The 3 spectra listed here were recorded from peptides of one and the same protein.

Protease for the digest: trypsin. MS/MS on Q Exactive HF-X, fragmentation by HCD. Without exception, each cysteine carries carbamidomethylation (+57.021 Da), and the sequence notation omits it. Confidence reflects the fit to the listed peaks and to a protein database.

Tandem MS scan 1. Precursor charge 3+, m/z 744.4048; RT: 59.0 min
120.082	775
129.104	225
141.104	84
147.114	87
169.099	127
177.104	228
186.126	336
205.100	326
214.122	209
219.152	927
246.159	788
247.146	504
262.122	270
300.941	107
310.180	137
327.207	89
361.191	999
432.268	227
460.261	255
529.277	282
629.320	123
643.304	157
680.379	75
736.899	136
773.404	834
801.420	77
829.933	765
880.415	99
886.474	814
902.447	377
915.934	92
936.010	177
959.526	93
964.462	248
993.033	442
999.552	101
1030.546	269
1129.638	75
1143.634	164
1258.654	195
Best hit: VFNVLGETIDLKEPFPADAR
Match confidence: secure
Assigned peaks:
120.082	775 imm. F
129.104	225 ?
141.104	84 internal PA-28
147.114	87 ?
169.099	127 internal PA
177.104	228 ?
186.126	336 internal NV-28
205.100	326 ?
214.122	209 internal NV
219.152	927 a(2)
246.159	788 y(2)
247.146	504 b(2)
262.122	270 internal FN
300.941	107 ?
310.180	137 ?
327.207	89 internal NVL
361.191	999 b(3)
432.268	227 a(4)
460.261	255 b(4)
529.277	282 y(5)
629.320	123 ?
643.304	157 ?
680.379	75 ?
736.899	136 y(13)^2
773.404	834 y(7)
801.420	77 y(14)^2
829.933	765 y(15)^2
880.415	99 ?
886.474	814 y(16)^2
902.447	377 y(8)
915.934	92 ?
936.010	177 b(17)^2
959.526	93 ?
964.462	248 ?
993.033	442 y(18)^2
999.552	101 ?
1030.546	269 y(9)
1129.638	75 ?
1143.634	164 y(10)
1258.654	195 y(11)

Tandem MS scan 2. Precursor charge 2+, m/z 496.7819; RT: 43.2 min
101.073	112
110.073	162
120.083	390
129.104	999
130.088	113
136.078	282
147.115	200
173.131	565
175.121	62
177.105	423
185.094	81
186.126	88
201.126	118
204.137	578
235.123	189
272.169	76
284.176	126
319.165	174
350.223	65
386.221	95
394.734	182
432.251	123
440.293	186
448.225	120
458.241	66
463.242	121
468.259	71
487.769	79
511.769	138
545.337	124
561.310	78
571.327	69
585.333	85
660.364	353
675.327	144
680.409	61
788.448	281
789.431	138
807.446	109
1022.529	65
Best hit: GFKDILDGK
Match confidence: secure
Assigned peaks:
101.073	112 ?
110.073	162 ?
120.083	390 imm. F
129.104	999 y(1)-18
130.088	113 y(1)-17
136.078	282 ?
147.115	200 y(1)
173.131	565 ?
175.121	62 ?
177.105	423 a(2)
185.094	81 ?
186.126	88 y(2)-18
201.126	118 ?
204.137	578 y(2)
235.123	189 ?
272.169	76 ?
284.176	126 ?
319.165	174 y(3)
350.223	65 ?
386.221	95 y(7)-17^2
394.734	182 y(7)^2
432.251	123 y(4)
440.293	186 ?
448.225	120 b(4)
458.241	66 ?
463.242	121 ?
468.259	71 ?
487.769	79 ?
511.769	138 ?
545.337	124 y(5)
561.310	78 b(5)
571.327	69 ?
585.333	85 ?
660.364	353 y(6)
675.327	144 ?
680.409	61 ?
788.448	281 ?
789.431	138 b(7)
807.446	109 ?
1022.529	65 ?

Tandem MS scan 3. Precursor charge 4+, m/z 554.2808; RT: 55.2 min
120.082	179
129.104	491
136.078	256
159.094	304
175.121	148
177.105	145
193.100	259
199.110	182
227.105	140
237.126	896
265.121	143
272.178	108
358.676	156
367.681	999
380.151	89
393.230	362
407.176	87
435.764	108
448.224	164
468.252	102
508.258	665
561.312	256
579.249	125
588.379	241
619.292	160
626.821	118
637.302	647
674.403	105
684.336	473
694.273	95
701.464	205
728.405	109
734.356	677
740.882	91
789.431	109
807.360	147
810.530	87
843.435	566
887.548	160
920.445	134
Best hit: GFKDILDGKYDDLPEDAFR
Match confidence: secure
Assigned peaks:
120.082	179 imm. F
129.104	491 ?
136.078	256 imm. Y
159.094	304 ?
175.121	148 y(1)
177.105	145 a(2)
193.100	259 ?
199.110	182 internal PE-28
227.105	140 internal PE
237.126	896 ?
265.121	143 ?
272.178	108 ?
358.676	156 y(6)-18^2
367.681	999 y(6)^2
380.151	89 ?
393.230	362 y(3)
407.176	87 ?
435.764	108 ?
448.224	164 b(4)
468.252	102 ?
508.258	665 y(4)
561.312	256 b(5)
579.249	125 ?
588.379	241 ?
619.292	160 y(5)-18
626.821	118 b(11)^2
637.302	647 y(5)
674.403	105 ?
684.336	473 b(12)^2
694.273	95 ?
701.464	205 ?
728.405	109 ?
734.356	677 y(6)
740.882	91 b(13)^2
789.431	109 b(7)
807.360	147 ?
810.530	87 ?
843.435	566 ?
887.548	160 ?
920.445	134 ?

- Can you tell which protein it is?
  ATP synthase subunit beta (atpD, A0AAW9JY46, Carnobacterium maltaromaticum).

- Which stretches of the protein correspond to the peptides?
  VFNVLGETIDLKEPFPADAR (99-118), GFKDILDGK (440-448), GFKDILDGKYDDLPEDAFR (440-458).

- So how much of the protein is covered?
  The coverage comes to 39 of 475 residues, or 8%.